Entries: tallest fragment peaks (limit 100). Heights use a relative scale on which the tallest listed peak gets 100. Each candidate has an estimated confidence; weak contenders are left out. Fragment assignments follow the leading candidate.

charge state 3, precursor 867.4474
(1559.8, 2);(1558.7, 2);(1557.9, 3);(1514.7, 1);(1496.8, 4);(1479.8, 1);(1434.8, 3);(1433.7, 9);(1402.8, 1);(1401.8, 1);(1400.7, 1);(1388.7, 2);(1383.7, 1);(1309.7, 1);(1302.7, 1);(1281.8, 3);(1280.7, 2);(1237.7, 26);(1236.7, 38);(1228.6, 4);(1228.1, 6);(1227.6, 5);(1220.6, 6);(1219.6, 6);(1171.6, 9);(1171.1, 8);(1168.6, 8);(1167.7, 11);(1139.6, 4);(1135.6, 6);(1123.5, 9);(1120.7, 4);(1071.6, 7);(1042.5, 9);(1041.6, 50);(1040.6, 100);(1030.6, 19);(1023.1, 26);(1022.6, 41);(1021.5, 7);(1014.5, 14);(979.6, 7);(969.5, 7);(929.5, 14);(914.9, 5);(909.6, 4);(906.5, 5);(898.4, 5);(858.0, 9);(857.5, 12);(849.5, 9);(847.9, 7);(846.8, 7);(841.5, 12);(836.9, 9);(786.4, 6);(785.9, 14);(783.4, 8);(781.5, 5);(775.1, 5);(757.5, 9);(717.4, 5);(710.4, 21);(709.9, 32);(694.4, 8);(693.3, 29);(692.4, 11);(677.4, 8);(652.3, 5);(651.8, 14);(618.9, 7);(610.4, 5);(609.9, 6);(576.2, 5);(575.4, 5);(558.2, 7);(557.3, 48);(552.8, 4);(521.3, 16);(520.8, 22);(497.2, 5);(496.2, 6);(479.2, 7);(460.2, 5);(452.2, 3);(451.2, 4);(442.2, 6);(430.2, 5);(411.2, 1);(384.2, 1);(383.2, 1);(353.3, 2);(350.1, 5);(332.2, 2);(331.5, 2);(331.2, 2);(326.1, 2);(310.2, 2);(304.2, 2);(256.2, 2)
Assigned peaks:
m/z 460.2: y4
m/z 929.5: y9
m/z 1030.6: y10 +T
m/z 1167.7: y11 +H
m/z 1280.7: y12 +L
m/z 1496.8: y14 +DT
m/z 909.6: y17²⁺ +HAL
m/z 1022.6: y19²⁺ +PE
m/z 256.2: b2 +VR
m/z 557.3: b5 +ADD
m/z 783.4: b7 +PE
m/z 496.2: b9²⁺ +HA
m/z 552.8: b10²⁺ +L
m/z 1219.6: b11 +D
m/z 1433.7: b13 +TL
m/z 717.4: b13²⁺
m/z 785.9: b14²⁺ +H
m/z 1014.5: b19²⁺
m/z 1135.6: b21²⁺ +IE
m/z 757.5: b21³⁺
m/z 1171.1: b22²⁺ +A
m/z 1227.6: b23²⁺ +L
m/z 310.2: b3-NH3
m/z 651.8: b12-H2O²⁺
m/z 558.2: b5+i
m/z 1168.6: y11+i
m/z 1434.8: b13+i
Putative peptide: VRADDPEHALDTLHTGVEAIEALK [firm, 99%]
Modifications: none | Chemical formula: C112H182N32O39 | Calculated monoisotopic mass: 2599.3242 Da | Intensity explained: 30%

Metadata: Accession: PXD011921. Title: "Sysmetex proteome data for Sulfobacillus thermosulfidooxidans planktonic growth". Recorded for this sample: organism: Sulfobacillus thermosulfidooxidans; strain: DSM 9293; genome: GCF_900176145.1; material: planktonic cells. Digestion protease: trypsin. MS used: LTQ Orbitrap Elite. Expect fragment mass errors of up to 0.5 m/z.